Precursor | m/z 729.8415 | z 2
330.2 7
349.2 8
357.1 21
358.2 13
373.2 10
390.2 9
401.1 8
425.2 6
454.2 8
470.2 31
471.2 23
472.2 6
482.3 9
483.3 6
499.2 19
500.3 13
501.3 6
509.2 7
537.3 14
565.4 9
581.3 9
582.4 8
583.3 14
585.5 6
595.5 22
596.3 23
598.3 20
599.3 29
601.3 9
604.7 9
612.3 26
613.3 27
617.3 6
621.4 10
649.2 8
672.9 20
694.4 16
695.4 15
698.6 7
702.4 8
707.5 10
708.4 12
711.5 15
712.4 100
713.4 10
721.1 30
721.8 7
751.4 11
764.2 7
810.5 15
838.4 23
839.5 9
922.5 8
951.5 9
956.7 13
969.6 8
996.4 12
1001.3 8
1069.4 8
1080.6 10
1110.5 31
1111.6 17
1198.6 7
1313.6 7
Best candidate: SYQELSDVFDQK (0.99)
Monoisotopic mass: 1457.6674 Da; Precursor mass error: +0.7 ppm; Share of listed intensity explained: 19%; Bond coverage: 7 of 11; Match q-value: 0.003; Protein: Probable licABCH operon regulator (licR, P46321); Residues: 627-638; Taxon: Bacillus subtilis
Fragment ions:
- 390.2: y3
- 537.3: y4
- 751.4: y6
- 838.4: y7
- 951.5: y8
- 1080.6: y9
- 604.7: y10 2+
- 621.4: b5
- 708.4: b6
- 922.5: b8
- 1069.4: b9
- 373.2: y3-NH3
- 721.1: precursor-H2O 2+
- 839.5: y7 iso1

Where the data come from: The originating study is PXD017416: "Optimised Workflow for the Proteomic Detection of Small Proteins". The material is from Bacillus subtilis subsp. subtilis str. 168. Recorded for this sample: strain: 168 trp+; material: cells; extract: trypsin digest; method: LTQ Orbitrap Elite, CID. Digestion of the proteins employed trypsin. Fragmented by CID. MS2 resolution: low (0.5 m/z tolerance).